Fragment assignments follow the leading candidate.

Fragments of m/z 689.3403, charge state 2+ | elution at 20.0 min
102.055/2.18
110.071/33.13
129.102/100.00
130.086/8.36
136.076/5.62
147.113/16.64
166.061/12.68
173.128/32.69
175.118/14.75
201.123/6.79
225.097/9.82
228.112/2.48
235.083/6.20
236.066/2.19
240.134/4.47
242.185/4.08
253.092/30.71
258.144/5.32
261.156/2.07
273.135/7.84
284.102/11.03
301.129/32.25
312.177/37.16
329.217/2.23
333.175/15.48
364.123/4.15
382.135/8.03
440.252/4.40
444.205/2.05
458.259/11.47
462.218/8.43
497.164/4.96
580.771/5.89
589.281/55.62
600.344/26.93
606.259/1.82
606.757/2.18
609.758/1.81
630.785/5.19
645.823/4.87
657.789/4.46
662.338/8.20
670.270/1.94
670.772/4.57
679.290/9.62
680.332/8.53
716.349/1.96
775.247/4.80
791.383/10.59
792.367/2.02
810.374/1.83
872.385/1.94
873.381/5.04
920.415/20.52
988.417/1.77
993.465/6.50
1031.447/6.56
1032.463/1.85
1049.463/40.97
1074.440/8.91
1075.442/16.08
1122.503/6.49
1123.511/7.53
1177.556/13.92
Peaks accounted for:
y1 +K: 147.113
y3 +GE: 333.175
y4 +E: 462.218
y6 +SI: 662.338
y7 +E: 791.383
y8 +E: 920.415
y9 +E: 1049.463
y10 +K: 1177.556
y10^2: 589.281
y11^2 +L: 645.823
b2 +SL: 201.123
b3 +K: 329.217
b4 +E: 458.259
b6 +EE: 716.349
y1-H2O: 129.102
y1-NH3: 130.086
y2-H2O: 258.144
y4-H2O: 444.205
y9-H2O: 1031.447
y10-NH3^2: 580.771
b4-H2O: 440.252
a2: 173.128
p-H2O^2: 680.332
E immonium: 102.055
Matches: {"SLKEEESIEGEK": "99%"}
Backbone bonds with an ion: 9 of 11
From protein: Chromodomain-helicase-DNA-binding protein 4 (CHD4, Q14839)
Location: 1570-1581
Observed mass: 1376.666 Da
Order not fixed by the main ion series: S7-I8, G10-E11

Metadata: Derived from Homo sapiens. Fragmentation method: HCD.